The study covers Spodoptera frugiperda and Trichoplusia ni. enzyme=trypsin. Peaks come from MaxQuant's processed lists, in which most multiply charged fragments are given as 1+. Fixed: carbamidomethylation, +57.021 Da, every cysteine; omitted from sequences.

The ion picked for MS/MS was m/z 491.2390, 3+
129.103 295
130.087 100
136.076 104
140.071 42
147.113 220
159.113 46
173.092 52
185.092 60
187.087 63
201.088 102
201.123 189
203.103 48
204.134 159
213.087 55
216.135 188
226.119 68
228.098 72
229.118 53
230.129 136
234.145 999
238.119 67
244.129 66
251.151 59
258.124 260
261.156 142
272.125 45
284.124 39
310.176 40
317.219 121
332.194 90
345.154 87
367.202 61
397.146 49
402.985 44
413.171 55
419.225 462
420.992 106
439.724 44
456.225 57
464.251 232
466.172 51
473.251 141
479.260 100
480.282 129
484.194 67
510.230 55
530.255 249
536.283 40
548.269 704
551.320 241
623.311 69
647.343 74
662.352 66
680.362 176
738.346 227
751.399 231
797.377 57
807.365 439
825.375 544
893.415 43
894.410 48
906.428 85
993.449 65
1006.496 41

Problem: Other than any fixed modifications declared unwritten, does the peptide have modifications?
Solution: Yes: deamidation on N1.

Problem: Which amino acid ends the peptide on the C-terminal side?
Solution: K = lysine.

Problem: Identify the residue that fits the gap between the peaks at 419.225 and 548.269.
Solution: The gap comes to 129.044. The residue that fits is glutamate (E), residue mass 129.043.

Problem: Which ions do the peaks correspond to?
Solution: y1-H2O 129.103, y1-NH3 130.087, y1 147.113, a2 201.123, b2 229.118, y2-NH3 244.129, int IH 251.151, y2 261.156, y3 332.194, int HGSD 397.146, y4 419.225, b4 479.260, y5-H2O 530.255, b5 536.283, y5 548.269, b6 623.311, y6 647.343, b7 738.346, a8 797.377, b8-H2O 807.365, b8 825.375, b9-H2O 906.428, y10 993.449

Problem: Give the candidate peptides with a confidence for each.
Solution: N(+0.98)IIHGSDSVESANK [firm, 98%]